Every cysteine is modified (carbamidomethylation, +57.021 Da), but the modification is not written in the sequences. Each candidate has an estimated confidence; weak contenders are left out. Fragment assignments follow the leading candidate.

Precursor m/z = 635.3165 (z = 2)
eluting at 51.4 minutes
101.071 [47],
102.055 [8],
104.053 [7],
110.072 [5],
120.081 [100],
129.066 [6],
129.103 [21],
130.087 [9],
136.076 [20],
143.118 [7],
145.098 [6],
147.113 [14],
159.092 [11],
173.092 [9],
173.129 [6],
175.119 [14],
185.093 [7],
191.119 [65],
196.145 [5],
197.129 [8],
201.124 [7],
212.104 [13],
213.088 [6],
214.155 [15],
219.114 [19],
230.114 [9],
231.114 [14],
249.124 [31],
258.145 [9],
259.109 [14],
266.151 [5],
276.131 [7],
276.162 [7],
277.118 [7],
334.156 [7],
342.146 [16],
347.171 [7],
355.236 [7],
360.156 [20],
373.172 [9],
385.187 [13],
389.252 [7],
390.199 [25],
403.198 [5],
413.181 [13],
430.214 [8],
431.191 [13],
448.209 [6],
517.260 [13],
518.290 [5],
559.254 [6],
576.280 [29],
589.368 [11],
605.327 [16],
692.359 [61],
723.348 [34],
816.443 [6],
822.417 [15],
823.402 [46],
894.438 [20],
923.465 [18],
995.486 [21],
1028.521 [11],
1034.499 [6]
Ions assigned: Imm-Q (101.071), Imm-E (102.055), Imm-F (120.081), y1-H2O (129.103), y1-NH3 (130.087), y1 (147.113), Imm-W (159.092), internal TV-CO (173.129), a2 (191.119), internal TV (201.124), internal QT-H2O (212.104), b2 (219.114), internal QT (230.114), y2-H2O (258.145), internal FW (334.156), b3 (347.171), y3-NH3 (373.172), y3 (390.199), y6-NH3 2+ (403.198), b4-H2O (430.214), b4-NH3 (431.191), y8-H2O 2+ (517.260), y4-NH3 (559.254), y4 (576.280), y5 (723.348), y6 (822.417), y7 (923.465), y8-NH3 (1034.499)
Sequence: AFQTVFWNEK [0.99]
Mods: none | Formula: C61H84N14O16 | Theoretical neutral mass: 1268.6190 Da | Precursor error: -0.4 ppm | Matched intensity: 53% | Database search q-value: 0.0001 | Residues the ladder does not order: A1-F2, N8-E9
Looks chimeric with: EFTAMSSELTR (2+), giving y1 (175.119), b2 (277.118), y3 (389.252), y5 (605.327), y6 (692.359), y7 (823.402), y8 (894.438), y9 (995.486)

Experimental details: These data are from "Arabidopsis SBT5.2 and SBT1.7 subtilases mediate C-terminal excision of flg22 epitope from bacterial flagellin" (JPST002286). Experimental condition: organism: Arabidopsis thaliana; strain: Columbia; material: submerged culture medium; genotype: wild type; medium: B5 liquid medium with 1% sucrose; extract: Lys-C/trypsin digest. Digestion was done with trypsin. Instrument: Q Exactive; fragmentation: HCD.